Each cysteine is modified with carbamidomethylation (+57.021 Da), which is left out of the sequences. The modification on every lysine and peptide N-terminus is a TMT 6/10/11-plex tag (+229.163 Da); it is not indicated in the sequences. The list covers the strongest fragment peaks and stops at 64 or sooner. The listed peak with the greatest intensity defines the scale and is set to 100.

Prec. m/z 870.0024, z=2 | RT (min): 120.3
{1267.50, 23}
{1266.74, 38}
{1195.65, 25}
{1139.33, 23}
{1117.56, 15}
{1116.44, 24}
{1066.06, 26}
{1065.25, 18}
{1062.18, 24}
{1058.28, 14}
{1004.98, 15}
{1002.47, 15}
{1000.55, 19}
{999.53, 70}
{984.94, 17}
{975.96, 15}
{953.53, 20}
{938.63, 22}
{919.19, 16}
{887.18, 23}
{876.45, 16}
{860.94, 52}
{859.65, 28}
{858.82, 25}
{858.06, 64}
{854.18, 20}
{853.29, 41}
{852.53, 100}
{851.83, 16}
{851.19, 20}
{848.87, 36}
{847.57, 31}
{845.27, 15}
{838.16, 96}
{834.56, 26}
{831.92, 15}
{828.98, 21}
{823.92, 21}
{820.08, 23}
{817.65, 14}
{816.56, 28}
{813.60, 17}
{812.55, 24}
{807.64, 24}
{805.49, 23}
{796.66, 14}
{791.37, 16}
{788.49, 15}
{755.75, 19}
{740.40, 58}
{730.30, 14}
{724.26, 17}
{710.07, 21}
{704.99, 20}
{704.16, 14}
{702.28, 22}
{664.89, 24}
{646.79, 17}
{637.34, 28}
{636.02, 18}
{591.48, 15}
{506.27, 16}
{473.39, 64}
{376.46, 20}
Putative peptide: YLMSQFPVAPK [99%]
Monoisotopic mass: 1737.9893 Da; Precursor error: +0.5 ppm; Matched intensity: 30%; Cleavages seen: 8 of 10; Measured neutral mass: 1737.990 Da
Assigned peaks:
376.46	y1
473.39	y2
506.27	b2
637.34	b3
724.26	b4
740.40	y5
852.53	b5
860.94	p-H2O^2
999.53	b6
1000.55	b6 iso1
1195.65	b8
1266.74	b9

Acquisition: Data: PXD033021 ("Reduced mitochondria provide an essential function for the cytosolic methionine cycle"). Sample from Paratrimastix pyriformis. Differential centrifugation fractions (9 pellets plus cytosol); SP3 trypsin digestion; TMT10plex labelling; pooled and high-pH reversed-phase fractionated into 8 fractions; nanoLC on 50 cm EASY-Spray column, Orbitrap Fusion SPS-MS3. Sample details: material: cells; tmt channels: differential centrifugation subcellular fractions (LOPIT). The proteins were cleaved with trypsin. Spectra were recorded on Orbitrap Fusion using CID fragmentation. Fragment m/z values are accurate only to about 0.5.